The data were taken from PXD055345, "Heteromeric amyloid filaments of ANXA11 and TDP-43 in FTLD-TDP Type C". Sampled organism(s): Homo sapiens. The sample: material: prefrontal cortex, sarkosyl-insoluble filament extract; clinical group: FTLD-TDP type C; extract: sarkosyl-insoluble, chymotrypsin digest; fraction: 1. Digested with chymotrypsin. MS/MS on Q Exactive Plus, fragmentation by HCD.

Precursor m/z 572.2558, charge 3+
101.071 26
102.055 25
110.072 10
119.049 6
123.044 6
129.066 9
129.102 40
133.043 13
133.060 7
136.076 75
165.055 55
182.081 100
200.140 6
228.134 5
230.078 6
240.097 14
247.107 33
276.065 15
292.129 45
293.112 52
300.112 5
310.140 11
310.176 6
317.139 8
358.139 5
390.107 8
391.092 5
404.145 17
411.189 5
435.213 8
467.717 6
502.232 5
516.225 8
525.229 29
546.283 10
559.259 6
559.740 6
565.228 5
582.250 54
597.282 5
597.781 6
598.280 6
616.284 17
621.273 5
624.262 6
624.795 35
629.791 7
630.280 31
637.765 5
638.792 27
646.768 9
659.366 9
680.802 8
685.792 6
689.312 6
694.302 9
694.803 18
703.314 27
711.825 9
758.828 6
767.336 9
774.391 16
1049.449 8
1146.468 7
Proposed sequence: C[Carbamidomethyl]RTKIDC[Carbamidomethyl]DNLEQY (confidence 99%)
Mods: carbamidomethylation on C1 and carbamidomethylation on C7
Molecular formula: C69H111N21O26S2
Calculated monoisotopic mass: 1713.7451 Da
Error: +0.3 ppm
Intensity explained: 65%
Bonds covered: 10 of 12
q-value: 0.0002
Protein: ATP-dependent RNA helicase DDX1 (DDX1, Q92499)
Residues: 513-525
Species: Homo sapiens
Observed mass: 1713.746 Da
Peak assignments: 182.081 [y1]; 136.076 [Y immonium]; 582.250 [b9++]; 293.112 [y2-NH3]; 292.129 [y2-H2O]; 630.280 [b10-NH3++]; 525.229 [b8++]; 638.792 [b10++]; 703.314 [b11++]; 101.071 [Q immonium]; 102.055 [E immonium]; 694.803 [b11-NH3++]; 774.391 [b6]; 276.065 [internal DC[Carbamidomethyl]]; 133.043 [a1]; 310.140 [y2]; 546.283 [b4]; 694.302 [b11-H2O++]; 659.366 [b5]; 767.336 [b12++]; 317.139 [b2]; 516.225 [b8-H2O++]; 1049.449 [b8]; 390.107 [internal C[Carbamidomethyl]DN]; 629.791 [b10-H2O++]; 1146.468 [b9-NH3]; 230.078 [internal DN]; 758.828 [b12-NH3++]; 200.140 [internal NL-CO]; 467.717 [b7++]; 391.092 [internal DC[Carbamidomethyl]D]; 228.134 [internal NL]; 300.112 [b2-NH3]